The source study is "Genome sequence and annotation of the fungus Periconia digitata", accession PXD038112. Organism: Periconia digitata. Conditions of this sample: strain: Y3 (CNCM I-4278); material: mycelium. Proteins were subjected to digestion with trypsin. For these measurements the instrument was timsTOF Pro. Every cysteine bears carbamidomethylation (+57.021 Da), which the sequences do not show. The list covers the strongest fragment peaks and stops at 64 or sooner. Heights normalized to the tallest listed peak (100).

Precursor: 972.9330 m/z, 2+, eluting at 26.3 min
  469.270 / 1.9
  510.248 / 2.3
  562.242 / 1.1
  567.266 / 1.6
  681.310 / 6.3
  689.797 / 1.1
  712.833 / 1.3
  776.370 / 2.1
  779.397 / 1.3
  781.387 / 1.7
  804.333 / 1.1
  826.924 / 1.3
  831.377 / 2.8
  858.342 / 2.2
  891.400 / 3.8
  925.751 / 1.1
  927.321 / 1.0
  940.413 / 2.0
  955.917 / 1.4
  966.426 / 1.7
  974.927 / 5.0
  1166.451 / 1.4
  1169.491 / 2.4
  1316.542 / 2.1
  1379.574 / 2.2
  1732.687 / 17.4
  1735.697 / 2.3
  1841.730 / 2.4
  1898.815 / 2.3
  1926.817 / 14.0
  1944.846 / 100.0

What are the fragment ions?
510.248 y(4) | 567.266 y(5) +G | 681.310 y(6) +N | 940.413 y(8) +CV | 1169.491 y(10) +DN | 1316.542 y(11) +F | 1732.687 y(14) +QQC | 469.270 b(4) | 776.370 b(6) +CF | 891.400 b(7) +D | 858.342 y(14)-NH3++ | 1944.846 parent

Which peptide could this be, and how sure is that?
1. LVQQCFDNCVNGFESK - 0.99

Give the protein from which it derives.
Mitochondrial import inner membrane translocase subunit (PDIGIT_LOCUS14052, A0A9W4XWH5), residues 21 to 36.

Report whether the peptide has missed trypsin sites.
None present.

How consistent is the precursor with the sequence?
Taking 972.9326 as the calculated m/z, the error equals +0.4 ppm.

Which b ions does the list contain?
b4, b6 and b7.